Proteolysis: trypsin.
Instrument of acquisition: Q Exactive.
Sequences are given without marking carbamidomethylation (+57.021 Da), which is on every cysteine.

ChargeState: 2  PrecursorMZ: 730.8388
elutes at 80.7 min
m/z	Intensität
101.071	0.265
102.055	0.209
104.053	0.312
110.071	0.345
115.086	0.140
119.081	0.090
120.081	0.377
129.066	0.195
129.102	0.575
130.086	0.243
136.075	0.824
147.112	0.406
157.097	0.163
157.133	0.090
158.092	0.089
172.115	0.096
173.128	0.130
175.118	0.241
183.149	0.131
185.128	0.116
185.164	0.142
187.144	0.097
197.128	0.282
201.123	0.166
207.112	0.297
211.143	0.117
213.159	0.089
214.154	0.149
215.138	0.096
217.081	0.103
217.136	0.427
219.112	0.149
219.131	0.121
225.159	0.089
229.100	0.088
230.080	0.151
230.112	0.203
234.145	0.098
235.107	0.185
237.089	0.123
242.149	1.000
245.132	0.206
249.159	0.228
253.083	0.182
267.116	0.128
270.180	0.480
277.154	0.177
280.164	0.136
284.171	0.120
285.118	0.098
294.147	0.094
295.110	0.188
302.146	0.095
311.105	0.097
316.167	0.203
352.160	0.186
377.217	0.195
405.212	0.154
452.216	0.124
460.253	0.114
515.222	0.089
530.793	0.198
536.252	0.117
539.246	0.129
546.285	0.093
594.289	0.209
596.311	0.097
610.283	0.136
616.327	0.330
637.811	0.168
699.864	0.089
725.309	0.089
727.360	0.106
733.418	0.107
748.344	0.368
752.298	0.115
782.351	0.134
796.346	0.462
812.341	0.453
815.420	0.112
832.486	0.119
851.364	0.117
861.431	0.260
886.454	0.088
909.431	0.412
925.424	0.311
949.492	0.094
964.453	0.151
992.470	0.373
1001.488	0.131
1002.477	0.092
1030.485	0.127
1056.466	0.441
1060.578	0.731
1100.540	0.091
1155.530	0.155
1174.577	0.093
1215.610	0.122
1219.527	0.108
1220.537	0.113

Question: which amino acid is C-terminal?
Residue: lysine (K).

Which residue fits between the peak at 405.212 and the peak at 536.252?
It works out to 131.040, which fits methionine (M) (residue mass 131.040).

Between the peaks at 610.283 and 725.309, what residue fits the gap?
That is a gap of 115.026, so it matches aspartate (D) (residue mass 115.027).

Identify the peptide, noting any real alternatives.
  GALYMISDASGTM(+15.99)K [99%]

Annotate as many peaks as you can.
147.112 y1, 294.147 y2, 452.216 y4, 539.246 y5, 610.283 y6, 725.309 y7, 812.341 y8, 925.424 y9, 1056.466 y10, 1219.527 y11, 129.066 b2, 242.149 b3, 405.212 b4, 536.252 b5, 129.102 y1-H2O, 130.086 y1-NH3, 546.285 y6-CH4SO, 748.344 y8-CH4SO, 861.431 y9-CH4SO, 992.470 y10-CH4SO, 1155.530 y11-CH4SO, 101.071 a2, 214.154 a3, 377.217 a4, 104.053 imm. M, 136.075 imm. Y, 1220.537 y11 13C

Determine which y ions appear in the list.
y1, y2, y4, y5, y6, y7, y8, y9, y10 and y11.

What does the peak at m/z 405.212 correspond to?
At m/z 405.212 the ion is b4, which denotes the first 4 residues (GALY), charge 1+.

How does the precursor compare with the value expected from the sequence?
-3.9 ppm, based on a calculated m/z of 730.8416.